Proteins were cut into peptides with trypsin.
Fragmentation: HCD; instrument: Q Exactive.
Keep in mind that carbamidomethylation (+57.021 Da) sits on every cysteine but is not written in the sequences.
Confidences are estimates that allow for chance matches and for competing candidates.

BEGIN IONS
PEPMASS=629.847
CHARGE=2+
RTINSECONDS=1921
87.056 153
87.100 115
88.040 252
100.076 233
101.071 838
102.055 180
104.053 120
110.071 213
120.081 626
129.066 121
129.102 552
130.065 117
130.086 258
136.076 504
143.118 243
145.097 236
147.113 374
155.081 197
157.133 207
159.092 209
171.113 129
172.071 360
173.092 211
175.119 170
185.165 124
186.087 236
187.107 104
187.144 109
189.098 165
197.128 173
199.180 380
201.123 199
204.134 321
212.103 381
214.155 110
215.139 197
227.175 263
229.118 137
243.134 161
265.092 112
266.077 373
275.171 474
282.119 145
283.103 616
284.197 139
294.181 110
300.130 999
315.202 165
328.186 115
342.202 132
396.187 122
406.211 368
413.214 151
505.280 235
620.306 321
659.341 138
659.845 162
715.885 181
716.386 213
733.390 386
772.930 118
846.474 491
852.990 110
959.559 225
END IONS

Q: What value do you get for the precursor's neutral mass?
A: 1257.679 Da, calculated as (m/z − 1.00728) × 2.

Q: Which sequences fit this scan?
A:
  NGQILLDVMAGK | almost certain, 99%

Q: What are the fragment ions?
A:
a1	87.06
immonium D	88.04
immonium Q	101.07
immonium M	104.05
y1-H2O	129.10
y1-NH3	130.09
y1	147.11
b2	172.07
y2-NH3	187.11
y2	204.13
y3	275.17
b3-H2O	282.12
b3-NH3	283.10
b3	300.13
int(LDV)	328.19
int(LLD)	342.20
b4-NH3	396.19
y4	406.21
b4	413.21
y5	505.28
y6	620.31
y7	733.39
y8	846.47
y9	959.56

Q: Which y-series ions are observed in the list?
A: y1, y2, y3, y4, y5, y6, y7, y8 and y9.

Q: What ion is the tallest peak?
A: m/z 300.130 is labelled b3, which refers to the first 3 residues (NGQ), charge 1+.

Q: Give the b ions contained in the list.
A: b2, b3 and b4.